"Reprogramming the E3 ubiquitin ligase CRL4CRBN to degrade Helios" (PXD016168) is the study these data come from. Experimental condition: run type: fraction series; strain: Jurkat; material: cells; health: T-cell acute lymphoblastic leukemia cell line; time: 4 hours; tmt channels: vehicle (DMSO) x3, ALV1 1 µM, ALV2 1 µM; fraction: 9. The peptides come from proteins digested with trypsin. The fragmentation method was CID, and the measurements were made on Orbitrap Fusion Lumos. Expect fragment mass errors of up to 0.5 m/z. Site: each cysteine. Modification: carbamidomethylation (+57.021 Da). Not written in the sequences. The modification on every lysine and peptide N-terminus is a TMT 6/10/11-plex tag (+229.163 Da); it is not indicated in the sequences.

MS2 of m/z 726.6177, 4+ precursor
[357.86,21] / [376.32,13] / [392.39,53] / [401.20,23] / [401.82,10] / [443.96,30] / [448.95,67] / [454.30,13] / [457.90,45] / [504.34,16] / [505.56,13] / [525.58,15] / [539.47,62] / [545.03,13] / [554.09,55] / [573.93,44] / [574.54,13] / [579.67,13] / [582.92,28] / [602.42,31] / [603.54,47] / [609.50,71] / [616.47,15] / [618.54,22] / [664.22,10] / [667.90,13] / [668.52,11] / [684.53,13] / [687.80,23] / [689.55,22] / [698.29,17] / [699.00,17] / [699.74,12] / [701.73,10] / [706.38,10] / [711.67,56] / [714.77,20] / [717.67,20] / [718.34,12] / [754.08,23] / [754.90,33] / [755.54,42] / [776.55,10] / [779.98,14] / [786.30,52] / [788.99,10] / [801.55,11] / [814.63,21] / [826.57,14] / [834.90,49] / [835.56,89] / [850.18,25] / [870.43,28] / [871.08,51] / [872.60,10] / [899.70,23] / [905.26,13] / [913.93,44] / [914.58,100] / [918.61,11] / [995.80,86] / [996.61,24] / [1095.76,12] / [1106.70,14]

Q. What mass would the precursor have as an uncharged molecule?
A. 2902.442 Da. Working: subtract the proton mass 1.00728 from the m/z, then multiply by 4.

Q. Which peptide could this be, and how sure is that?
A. SHLM(+15.99)SLYSACSSEVPHGPVDQK (0.99)

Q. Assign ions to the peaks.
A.
b_4(2+): 357.86
y_1: 376.32
b_5(2+): 401.20
b_2: 454.30
b_6(2+): 457.90
y_2: 504.34
b_7(2+) or a_3: 539.47
y_8(2+): 554.09
b_8(2+): 582.92
y_9(2+): 603.54
b_9(2+): 618.54
y_16(3+): 664.22
y_10(2+): 667.90
b_10(2+): 698.29
y_11(2+): 711.67
y_4: 718.34
y_12(2+): 754.90
b_12-18(2+): 776.55
y_19(3+): 779.98
b_5: 801.55
y_13(2+): 834.90
b_13(2+): 850.18
y_14(2+): 870.43
y_6: 872.60
b_14(2+): 899.70
y_15(2+): 913.93
y_16(2+): 995.80
y_18(2+): 1095.76
y_8: 1106.70